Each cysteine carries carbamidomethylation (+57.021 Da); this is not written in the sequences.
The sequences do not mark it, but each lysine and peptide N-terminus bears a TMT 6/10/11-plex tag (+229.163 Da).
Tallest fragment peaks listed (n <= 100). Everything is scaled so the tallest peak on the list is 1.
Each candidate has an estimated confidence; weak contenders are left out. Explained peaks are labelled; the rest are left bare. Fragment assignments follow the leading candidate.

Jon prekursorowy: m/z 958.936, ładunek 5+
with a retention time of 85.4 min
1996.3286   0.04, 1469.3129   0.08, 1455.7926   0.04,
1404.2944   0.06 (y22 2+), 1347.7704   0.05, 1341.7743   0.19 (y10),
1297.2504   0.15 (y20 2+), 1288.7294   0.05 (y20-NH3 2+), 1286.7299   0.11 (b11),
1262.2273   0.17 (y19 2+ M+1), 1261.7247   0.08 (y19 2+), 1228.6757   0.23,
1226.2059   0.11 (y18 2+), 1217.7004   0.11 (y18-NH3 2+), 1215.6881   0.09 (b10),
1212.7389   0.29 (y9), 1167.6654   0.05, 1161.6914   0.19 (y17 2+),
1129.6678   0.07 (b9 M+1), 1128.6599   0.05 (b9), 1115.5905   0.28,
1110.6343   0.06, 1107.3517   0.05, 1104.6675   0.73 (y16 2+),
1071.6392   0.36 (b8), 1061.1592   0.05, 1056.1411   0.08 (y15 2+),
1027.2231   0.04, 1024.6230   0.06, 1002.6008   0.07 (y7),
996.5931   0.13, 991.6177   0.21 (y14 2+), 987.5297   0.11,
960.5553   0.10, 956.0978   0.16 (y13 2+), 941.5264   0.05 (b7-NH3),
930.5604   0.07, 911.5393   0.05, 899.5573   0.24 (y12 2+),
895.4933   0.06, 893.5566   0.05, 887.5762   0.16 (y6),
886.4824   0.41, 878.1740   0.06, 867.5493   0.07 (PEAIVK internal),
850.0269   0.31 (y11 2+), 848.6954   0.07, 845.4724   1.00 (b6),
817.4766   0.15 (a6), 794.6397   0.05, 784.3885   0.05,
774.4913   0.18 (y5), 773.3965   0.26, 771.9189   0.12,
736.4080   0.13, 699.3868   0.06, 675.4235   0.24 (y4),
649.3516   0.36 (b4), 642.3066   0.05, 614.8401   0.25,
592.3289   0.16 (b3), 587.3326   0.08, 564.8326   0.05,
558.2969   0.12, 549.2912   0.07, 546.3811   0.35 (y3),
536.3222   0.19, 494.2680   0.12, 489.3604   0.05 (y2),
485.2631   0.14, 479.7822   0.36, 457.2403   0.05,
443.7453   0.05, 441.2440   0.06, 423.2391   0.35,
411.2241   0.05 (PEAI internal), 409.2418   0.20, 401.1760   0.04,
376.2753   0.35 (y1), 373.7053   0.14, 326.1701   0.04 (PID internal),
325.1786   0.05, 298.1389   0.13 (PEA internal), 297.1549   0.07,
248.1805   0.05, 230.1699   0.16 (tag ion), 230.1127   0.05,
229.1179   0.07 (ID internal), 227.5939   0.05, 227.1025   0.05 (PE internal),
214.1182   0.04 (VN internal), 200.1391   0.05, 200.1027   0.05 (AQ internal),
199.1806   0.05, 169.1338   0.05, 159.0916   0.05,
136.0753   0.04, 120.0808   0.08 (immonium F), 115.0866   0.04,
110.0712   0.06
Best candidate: SFQGPVLIGSAQGGVNIEDVAAENPEAIVKEPIDIVEGIK (0.99)
Chemical formula: C206[13C]12H356N49[15N]3O67
Precursor neutral mass: 4789.644 Da
Stretches of unproven order: S1-Q3, P5-V6, Q12-E18, D19-V20, P32-I33

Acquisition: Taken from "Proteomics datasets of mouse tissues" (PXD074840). Species sampled: Mus musculus. Digestion was done with trypsin. Acquisition details: instrument Orbitrap Exploris 240, fragmentation HCD.